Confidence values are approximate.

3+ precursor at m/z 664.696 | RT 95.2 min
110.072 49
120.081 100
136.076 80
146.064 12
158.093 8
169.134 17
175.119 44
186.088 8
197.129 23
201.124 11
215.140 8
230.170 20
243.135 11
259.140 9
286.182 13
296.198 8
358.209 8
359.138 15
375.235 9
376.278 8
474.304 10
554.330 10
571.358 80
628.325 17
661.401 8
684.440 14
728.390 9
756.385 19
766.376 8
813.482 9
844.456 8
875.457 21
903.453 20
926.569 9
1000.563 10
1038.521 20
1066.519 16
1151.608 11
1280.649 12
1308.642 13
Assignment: (+42.01)-MNALRQFYLEIPVVTR, probability 0.99
Modified residues: acetylation on the N-terminus | Chemical formula: C91H146N24O24S | Matched intensity: 85% | Protein match: Derlin (Der-2, Q9VEU2) | Position in protein: 1-16 | Neutral mass: 1991.066 Da
Ions assigned: 120.081 is immonium F | 136.076 is immonium Y | 146.064 is a1 | 158.093 is y1-NH3 | 169.134 is int(PV-CO) | 175.119 is y1 | 186.088 is int(NA) | 197.129 is int(PV) | 201.124 is int(VT) | 215.140 is int(LE-CO) | 243.135 is int(LE) | 259.140 is y2-NH3 | 286.182 is y5(2+) | 296.198 is int(PVV) | 358.209 is y3-NH3 | 359.138 is b3 | 375.235 is y3 | 474.304 is y4 | 554.330 is y5-NH3 | 571.358 is y5 | 628.325 is b5 | 684.440 is y6 | 728.390 is a6 | 756.385 is b6 | 813.482 is y7 | 875.457 is a7 | 903.453 is b7 | 926.569 is y8 | 1038.521 is a8 | 1066.519 is b8 | 1280.649 is a10 | 1308.642 is b10

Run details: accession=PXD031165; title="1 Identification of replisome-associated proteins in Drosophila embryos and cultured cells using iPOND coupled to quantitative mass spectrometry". The sample was taken from Drosophila melanogaster. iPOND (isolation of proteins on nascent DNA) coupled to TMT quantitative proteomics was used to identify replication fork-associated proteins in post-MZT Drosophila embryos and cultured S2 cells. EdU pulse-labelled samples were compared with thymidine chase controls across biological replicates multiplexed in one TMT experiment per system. Experimental condition: extract: iPOND streptavidin pull-down of EdU-labelled nascent chromatin; multiplexed conditions: EdU pulse and thymidine chase replicates. Enzymatic digestion was performed using trypsin. Fragmentation | HCD.